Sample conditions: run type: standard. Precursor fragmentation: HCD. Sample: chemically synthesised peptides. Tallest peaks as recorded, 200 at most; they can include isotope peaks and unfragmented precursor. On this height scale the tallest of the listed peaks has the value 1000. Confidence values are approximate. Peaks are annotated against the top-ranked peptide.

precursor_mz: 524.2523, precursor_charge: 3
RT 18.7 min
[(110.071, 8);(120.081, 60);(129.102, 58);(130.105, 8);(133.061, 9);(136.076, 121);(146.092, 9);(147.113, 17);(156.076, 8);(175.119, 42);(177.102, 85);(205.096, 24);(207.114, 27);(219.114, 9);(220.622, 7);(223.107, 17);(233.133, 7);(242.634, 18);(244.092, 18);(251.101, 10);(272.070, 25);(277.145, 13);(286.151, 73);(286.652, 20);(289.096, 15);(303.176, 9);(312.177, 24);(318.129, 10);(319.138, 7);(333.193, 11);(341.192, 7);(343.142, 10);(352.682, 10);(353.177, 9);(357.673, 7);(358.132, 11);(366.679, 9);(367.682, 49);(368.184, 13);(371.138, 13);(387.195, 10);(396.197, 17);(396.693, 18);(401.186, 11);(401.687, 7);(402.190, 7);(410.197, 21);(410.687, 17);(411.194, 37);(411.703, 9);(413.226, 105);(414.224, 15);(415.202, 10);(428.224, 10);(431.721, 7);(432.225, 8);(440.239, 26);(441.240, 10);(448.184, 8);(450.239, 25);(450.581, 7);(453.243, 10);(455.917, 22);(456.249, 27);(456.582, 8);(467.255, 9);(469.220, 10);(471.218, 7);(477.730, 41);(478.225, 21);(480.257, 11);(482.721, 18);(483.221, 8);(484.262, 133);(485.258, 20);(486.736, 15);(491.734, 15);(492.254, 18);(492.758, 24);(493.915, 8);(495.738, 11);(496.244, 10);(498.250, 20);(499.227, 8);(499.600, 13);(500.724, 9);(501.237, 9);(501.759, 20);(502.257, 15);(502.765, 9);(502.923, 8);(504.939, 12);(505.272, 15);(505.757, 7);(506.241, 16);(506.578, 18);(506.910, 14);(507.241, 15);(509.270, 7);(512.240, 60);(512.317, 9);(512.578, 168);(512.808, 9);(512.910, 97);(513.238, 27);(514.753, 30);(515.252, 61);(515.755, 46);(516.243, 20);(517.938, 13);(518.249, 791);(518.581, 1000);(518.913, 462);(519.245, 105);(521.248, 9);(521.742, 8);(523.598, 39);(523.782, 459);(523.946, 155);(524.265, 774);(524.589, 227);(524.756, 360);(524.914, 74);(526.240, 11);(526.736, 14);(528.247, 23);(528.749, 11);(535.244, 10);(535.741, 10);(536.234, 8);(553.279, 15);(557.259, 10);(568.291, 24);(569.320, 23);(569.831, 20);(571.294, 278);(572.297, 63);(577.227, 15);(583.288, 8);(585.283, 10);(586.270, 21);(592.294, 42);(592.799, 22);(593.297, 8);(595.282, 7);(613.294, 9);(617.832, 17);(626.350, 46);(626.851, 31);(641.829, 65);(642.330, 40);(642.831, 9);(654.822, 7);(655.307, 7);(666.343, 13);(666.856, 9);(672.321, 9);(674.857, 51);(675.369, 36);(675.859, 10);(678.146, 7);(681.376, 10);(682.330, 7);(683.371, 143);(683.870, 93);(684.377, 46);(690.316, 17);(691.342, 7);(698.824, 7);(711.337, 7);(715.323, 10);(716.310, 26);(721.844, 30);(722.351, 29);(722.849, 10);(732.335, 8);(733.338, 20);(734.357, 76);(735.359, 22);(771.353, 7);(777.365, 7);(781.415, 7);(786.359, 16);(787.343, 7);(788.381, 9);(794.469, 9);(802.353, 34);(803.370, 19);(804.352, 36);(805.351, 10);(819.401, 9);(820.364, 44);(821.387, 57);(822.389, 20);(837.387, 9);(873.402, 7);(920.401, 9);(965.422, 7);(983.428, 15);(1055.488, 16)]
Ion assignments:
Imm-H: 110.07
Imm-F: 120.08
Imm-Y: 136.08
y1: 175.12
y3++: 207.11
internal SY-CO: 223.11
y4++: 242.63
internal SY: 251.10
b2-NH3: 272.07
y5-H2O++: 277.15
y5++: 286.15
y5++ M+1: 286.65
b2: 289.10
y2: 312.18
b6-H2O++: 366.68
y6++: 367.68
y6++ M+1: 368.18
b3-NH3: 371.14
y3-NH3: 396.20
b7-H2O++: 410.20
b7-NH3++: 410.69
y7++: 411.19
y3: 413.23
y11+++: 428.22
y4: 484.26
b4-H2O: 498.25
b4-NH3: 499.23
prec-H2O+++: 518.25
prec-NH3+++: 518.58
prec-NH3+++ M+1: 518.91
prec-NH3+++ M+2: 519.25
y9++: 528.25
y9++ M+1: 528.75
b9-H2O++: 535.24
b9-H2O++ M+1: 535.74
y5-H2O: 553.28
y5: 571.29
y5 M+1: 572.30
y10-H2O++: 583.29
b5-H2O: 585.28
b5-NH3: 586.27
y10++: 592.29
y10++ M+1: 592.80
y10++ M+2: 593.30
y11++: 641.83
y11++ M+1: 642.33
y11++ M+2: 642.83
b12++: 698.82
y12++: 721.84
y12++ M+1: 722.35
y12++ M+2: 722.85
b6-NH3: 733.34
y6: 734.36
y6 M+1: 735.36
y7-H2O: 803.37
b7-NH3: 820.36
y7: 821.39
y7 M+1: 822.39
b7: 837.39
b8-NH3: 983.43
y9: 1055.49
ID: QC[+57.0215]VKSFSYSATHR (prob. 99%)
Chemical formula: C67H103N21O21S
Monoisotopic mass: 1569.7358 Da
Mass error: -0.5 ppm
Share of listed intensity explained: 48%
Cleavages seen: 11 of 12
Residues whose order the peaks leave open: S5-F6